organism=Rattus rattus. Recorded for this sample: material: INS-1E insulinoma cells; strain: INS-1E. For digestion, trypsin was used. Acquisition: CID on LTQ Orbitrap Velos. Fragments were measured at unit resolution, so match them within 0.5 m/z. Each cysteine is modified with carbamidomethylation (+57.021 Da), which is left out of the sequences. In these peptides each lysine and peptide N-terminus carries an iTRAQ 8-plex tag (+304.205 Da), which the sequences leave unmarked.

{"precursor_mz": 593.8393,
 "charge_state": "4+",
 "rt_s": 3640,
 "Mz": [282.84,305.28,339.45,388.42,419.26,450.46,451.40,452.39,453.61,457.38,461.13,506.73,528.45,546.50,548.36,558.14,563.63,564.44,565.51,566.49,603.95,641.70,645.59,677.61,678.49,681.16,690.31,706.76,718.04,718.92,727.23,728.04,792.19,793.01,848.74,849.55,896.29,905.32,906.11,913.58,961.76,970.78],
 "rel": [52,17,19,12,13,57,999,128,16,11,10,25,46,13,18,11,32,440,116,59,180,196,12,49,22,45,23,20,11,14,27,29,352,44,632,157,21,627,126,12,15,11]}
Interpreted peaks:
- 451.40: y1
- 564.44: y2
- 282.84: y2(2+)
- 677.61: y3
- 681.16: y9(2+)
- 792.19: b10(2+)
- 848.74: b11(2+)
- 905.32: b12(2+)
- 452.39: y1 M+1
- 565.51: y2 M+1
Possible peptides:
#1 NFEW(+31.99)VADRVELLLK (85%)
Elemental formula: C95[13C]14H174N26[15N]2O30
Mass error: -3.4 ppm
Share of listed intensity explained: 73%
Bond coverage: 5 of 13
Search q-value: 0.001
Order taken from the database: N1-V5, A6-E10